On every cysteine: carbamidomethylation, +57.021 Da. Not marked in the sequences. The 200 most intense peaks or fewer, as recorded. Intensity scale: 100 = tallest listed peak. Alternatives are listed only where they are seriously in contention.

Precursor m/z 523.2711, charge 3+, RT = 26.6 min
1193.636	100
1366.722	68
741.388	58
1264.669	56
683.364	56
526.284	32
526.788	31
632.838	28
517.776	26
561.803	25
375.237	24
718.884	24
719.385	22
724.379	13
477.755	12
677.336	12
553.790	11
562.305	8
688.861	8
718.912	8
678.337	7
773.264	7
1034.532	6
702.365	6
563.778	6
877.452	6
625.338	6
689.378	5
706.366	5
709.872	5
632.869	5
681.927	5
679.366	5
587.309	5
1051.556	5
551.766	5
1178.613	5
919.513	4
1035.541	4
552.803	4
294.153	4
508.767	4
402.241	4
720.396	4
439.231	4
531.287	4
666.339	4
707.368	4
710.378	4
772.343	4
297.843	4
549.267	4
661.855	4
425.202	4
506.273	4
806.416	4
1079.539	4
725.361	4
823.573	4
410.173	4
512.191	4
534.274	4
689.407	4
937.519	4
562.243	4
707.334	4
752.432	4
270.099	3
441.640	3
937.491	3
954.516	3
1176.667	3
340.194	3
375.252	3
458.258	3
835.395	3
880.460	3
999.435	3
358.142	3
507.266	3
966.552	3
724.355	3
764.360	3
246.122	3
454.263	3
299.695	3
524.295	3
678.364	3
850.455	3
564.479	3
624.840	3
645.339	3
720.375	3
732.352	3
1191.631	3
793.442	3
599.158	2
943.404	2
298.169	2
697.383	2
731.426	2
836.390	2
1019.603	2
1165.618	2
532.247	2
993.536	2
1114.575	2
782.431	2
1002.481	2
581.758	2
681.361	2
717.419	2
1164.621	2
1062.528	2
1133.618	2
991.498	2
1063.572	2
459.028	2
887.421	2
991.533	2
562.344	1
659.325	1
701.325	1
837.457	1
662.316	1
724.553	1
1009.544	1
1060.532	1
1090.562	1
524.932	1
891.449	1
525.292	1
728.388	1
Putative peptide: MATAAAPGRPGPDSLR (very strong, 99%)
Calculated monoisotopic mass: 1566.7937 Da
Precursor error: -1.4 ppm
Share of listed intensity explained: 56%
Backbone bonds with an ion: 10 of 15
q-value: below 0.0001
Order not fixed by the main ion series: G8-R9, P10-G11, P12-D13, S14-R16
Fragment assignments: 375.24 -> y3, 477.76 -> y9^2, 517.78 -> y10-NH3^2, 526.28 -> y10^2, 526.79 -> y10^2+i, 552.80 -> y11-H2O^2, 561.80 -> y11^2, 562.31 -> internal PGRPGP, 587.31 -> y5, 632.84 -> y13^2, 683.36 -> y14^2, 709.87 -> y15-H2O^2, 710.38 -> y15-H2O^2+i, 718.88 -> y15^2, 719.39 -> y15^2+i, 724.36 -> y7-NH3, 741.39 -> y7, 880.46 -> y8-NH3, 937.49 -> y9-NH3, 954.52 -> y9, 1034.53 -> y10-NH3, 1035.54 -> y10-NH3+i, 1051.56 -> y10, 1060.53 -> b12-H2O, 1193.64 -> y12, 1264.67 -> y13

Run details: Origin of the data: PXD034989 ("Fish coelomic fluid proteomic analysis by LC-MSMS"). Protease for the digest: trypsin. Spectrometer: timsTOF Pro.